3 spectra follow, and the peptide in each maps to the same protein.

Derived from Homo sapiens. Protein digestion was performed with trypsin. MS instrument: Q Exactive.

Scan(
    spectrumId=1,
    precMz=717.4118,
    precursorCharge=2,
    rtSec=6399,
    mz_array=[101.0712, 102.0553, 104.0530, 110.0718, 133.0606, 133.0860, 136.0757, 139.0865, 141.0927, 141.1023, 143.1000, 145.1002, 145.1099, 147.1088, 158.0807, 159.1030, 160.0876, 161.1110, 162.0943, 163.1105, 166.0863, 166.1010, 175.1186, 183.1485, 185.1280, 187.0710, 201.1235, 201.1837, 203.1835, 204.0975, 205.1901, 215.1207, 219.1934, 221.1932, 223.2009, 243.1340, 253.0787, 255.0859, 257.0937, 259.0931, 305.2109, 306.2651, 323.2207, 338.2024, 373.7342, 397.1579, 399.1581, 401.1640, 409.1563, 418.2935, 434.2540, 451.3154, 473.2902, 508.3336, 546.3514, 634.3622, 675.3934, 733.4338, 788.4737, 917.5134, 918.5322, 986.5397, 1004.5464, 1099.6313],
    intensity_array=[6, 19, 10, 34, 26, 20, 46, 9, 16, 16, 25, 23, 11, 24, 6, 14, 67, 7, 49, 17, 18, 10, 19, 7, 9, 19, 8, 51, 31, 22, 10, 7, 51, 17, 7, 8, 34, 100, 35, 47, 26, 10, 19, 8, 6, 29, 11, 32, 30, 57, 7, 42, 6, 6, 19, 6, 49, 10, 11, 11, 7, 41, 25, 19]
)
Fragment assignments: 133.0606 y1+ +N, 204.0975 y2+ +A, 418.2935 b1+ +(itraq8)-L, 546.3514 b2+ +Q, 675.3934 b3+ +E, 788.4737 b4+ +L, 917.5134 b5+ +E, 1004.5464 b6+ +S, 187.0710 y2-NH3+, 986.5397 b6-H2O+, 1099.6313 b7-H2O+, 101.0712 Imm-Q, 102.0553 Imm-E, 305.2109 intact tag
Proposed peptide: (itraq8)-LQELESLIAN
Confidence: high

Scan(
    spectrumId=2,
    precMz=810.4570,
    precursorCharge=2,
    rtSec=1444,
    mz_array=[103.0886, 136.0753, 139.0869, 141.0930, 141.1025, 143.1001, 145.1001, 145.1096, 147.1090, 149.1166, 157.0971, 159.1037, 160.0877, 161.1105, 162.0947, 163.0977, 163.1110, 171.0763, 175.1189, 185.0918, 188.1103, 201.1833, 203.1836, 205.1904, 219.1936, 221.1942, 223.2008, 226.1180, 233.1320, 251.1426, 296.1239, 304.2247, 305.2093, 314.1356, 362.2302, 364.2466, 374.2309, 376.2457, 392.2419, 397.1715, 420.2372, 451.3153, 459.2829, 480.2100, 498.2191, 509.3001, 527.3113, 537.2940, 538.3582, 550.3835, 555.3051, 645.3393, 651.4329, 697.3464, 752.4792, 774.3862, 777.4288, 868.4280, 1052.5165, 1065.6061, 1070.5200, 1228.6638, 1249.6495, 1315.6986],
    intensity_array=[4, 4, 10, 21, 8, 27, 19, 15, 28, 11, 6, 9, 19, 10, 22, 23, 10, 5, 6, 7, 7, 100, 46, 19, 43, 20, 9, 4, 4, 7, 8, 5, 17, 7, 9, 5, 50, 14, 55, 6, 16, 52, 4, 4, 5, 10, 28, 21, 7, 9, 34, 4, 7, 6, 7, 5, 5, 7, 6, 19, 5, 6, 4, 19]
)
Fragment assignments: 451.3153 y1+ +K(itraq8), 550.3835 y2+ +V, 651.4329 y3+ +T, 752.4792 y4+ +T, 1065.6061 y7+ +PSE, 1228.6638 y8+ +Y, 392.2419 b1+ +(itraq8)-S, 555.3051 b2+ +Y, 868.4280 b5+ +PSE, 1070.5200 b7+ +TT, 537.2940 b2-H2O+, 1052.5165 b7-H2O+, 364.2466 a1+, 527.3113 a2+, 296.1239 PSE-H2O internal, 314.1356 PSE internal, 136.0753 Imm-Y, 305.2093 intact tag
Proposed peptide: (itraq8)-SYPSETTVK(itraq8)
Confidence: high

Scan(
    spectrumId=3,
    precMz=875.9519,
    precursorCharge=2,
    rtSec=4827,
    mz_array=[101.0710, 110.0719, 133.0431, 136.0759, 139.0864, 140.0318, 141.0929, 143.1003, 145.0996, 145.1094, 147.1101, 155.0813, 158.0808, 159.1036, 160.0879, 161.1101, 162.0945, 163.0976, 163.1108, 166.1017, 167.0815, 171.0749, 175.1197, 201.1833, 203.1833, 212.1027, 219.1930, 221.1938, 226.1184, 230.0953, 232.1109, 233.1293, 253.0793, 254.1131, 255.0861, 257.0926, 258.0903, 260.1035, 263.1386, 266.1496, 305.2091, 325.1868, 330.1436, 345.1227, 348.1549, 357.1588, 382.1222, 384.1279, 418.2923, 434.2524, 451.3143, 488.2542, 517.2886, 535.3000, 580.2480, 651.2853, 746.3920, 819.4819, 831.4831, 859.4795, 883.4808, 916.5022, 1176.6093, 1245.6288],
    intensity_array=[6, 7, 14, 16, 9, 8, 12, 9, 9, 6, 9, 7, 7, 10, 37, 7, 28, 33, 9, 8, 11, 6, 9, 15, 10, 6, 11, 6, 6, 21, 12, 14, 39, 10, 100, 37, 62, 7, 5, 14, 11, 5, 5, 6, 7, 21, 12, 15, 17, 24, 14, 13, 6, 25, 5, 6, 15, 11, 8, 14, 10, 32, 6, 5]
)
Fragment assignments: 488.2542 y4+, 434.2524 b1+ +(itraq8)-E, 535.3000 b2+ +T, 746.3920 b4+ +PN, 859.4795 b5+ +L, 916.5022 b6+ +G, 1176.6093 b8+ +PY, 517.2886 b2-H2O+, 1245.6288 b9-H2O+, 831.4831 a5+, 133.0431 Imm-C(cam), 136.0759 Imm-Y, 305.2091 intact tag
Proposed peptide: (itraq8)-ETPNLGPYSPC(cam)VL
Confidence: high

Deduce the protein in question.
Laminin subunit gamma-1 (LAMC1, P11047).